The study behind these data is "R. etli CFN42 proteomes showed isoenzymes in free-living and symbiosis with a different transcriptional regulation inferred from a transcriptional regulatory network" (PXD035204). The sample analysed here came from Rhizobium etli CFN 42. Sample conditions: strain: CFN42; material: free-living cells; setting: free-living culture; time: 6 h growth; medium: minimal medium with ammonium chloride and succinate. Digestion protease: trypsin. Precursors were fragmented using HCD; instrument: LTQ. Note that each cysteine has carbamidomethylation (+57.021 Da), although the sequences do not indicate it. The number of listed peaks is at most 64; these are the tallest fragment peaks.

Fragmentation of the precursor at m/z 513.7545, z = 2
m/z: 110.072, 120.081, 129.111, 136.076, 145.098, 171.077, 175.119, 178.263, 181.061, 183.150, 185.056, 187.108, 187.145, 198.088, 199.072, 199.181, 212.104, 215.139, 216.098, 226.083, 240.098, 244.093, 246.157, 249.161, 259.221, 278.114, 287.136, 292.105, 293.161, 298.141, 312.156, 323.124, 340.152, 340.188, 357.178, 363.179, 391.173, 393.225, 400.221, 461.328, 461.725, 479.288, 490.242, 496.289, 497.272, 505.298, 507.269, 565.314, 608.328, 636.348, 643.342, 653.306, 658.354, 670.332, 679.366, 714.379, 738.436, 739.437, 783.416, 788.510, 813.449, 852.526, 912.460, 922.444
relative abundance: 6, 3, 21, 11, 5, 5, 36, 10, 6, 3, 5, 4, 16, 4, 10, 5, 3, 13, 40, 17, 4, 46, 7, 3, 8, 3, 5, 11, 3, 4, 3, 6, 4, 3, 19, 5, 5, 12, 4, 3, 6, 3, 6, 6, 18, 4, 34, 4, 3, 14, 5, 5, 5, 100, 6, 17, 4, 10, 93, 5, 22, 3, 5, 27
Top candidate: NELYNFAR
Chance of being right: 0.99
Modifications: none
Mass error: +1.4 ppm
Bonds covered: 7 of 7
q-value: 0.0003
Protein: Hypothetical conserved protein (RHE_CH03157, Q2K5G3)
Location: 143-150
Protein's organism: Rhizobium etli
Observed mass: 1025.494 Da
Order not fixed by the main ion series: none
What each peak is:
y1	175.119
y2	246.157
y3	393.225
y4	507.269
y5	670.332
y6	783.416
y7	912.460
b2	244.093
b3	357.178
y4-17	490.242
y5-17	653.306
b2-18	226.083
b3-17	340.152
a2	216.098
int YN	278.114
immonium F	120.081
immonium Y	136.076